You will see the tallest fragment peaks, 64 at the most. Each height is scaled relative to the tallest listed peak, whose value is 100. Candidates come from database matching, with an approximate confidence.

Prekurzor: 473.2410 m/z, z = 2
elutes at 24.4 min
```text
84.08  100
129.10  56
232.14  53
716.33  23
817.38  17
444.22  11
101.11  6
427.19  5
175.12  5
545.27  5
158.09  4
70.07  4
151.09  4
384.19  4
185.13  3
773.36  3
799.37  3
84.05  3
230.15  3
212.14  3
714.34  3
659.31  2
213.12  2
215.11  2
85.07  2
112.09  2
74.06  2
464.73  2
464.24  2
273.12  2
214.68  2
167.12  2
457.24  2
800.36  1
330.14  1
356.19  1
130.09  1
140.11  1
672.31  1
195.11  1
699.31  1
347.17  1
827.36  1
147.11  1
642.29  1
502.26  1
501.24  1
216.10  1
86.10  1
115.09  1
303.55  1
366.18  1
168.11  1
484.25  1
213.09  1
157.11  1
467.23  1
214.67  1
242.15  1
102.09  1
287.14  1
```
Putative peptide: KTGNTPDGR
Est. probability: 99%
Next best: none
Precursor mass error: -0.1 ppm
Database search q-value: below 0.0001
Protein match: Formate acetyltransferase (pflB, Q99WZ7)
Taxon: Staphylococcus aureus
Precursor neutral mass: 944.467 Da
Stretches of unproven order: none
Labelled peaks:
70.07 imm. P
74.06 imm. T
84.08 imm. K-NH3
101.11 a1
112.09 imm. R-NH3
157.11 y1-H2O
158.09 y1-NH3
175.12 y1
212.14 b2-H2O
213.09 PD internal
213.12 b2-NH3
215.11 y2-NH3
216.10 NT internal
230.15 b2
232.14 y2
273.12 TGN internal
330.14 y3-NH3
347.17 y3
384.19 b4-NH3
427.19 y4-NH3
444.22 y4
464.24 p-H2O^2
464.73 p-NH3^2
484.25 b5-H2O
502.26 b5
545.27 y5
642.29 y6-NH3
659.31 y6
699.31 y7-NH3
714.34 b7
716.33 y7
799.37 y8-H2O
817.38 y8

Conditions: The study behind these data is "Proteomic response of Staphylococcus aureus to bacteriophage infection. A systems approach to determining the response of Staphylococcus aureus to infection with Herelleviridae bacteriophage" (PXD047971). Taxonomy: Staphylococcus aureus. Experimental condition: strain: SA191REV (sequence type 239); material: cells; medium: LB. The digesting enzyme was trypsin. Data acquired on Q Exactive HF.